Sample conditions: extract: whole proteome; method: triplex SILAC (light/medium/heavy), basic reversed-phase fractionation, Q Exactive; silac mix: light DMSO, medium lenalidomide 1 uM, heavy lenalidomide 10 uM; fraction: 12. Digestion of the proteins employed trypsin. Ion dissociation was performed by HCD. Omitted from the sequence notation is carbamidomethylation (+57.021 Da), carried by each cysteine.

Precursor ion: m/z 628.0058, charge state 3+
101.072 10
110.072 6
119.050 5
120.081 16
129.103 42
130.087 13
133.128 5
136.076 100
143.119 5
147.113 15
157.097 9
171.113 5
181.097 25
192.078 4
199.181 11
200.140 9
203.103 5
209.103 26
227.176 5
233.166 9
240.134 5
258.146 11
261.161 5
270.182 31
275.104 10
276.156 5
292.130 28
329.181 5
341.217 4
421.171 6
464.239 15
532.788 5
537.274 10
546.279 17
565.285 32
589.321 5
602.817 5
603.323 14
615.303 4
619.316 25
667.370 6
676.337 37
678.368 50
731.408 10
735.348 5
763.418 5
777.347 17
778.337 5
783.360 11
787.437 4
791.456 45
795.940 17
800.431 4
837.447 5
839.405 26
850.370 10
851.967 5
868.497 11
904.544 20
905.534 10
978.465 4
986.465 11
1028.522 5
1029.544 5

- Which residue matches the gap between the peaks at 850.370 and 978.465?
  Here the gap is 128.095, a match for lysine (K) with its residue mass of 128.095.

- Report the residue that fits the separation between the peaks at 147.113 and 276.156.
  The interval measures 129.043 and matches glutamate (E), residue mass 129.043.

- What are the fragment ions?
  imm. Y at 136.076, y6 at 678.368, y7 at 791.456, y1-18 at 129.103, y5 at 565.285, b2 at 292.130, y8 at 904.544, b8(2+) at 546.279, y13(2+) at 795.940, y4 at 464.239, y1 at 147.113, y1-17 at 130.087, int. LL-28 at 199.181, y2-18 at 258.146, b2-17 at 275.104, b6 at 850.370, imm. Q at 101.072, b8-18(2+) at 537.274, y12(2+) at 731.408, y11(2+) at 667.370, b3 at 421.171, int. LL at 227.176, b9(2+) at 602.817, y2 at 276.156, b5 at 735.348, b7 at 978.465, y13-17(2+) at 787.437

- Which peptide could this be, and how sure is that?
  YQEKWDKLLLTSTEK
Est. probability: 99%

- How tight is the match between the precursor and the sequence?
  m/z calculated: 628.0034. Resulting error: +3.8 ppm.

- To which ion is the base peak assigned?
  The ion at m/z 136.076 is imm. Y, corresponding to the immonium ion of tyrosine.

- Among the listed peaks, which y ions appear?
  y1, y2, y4, y5, y6, y7, y8, y11, y12 and y13.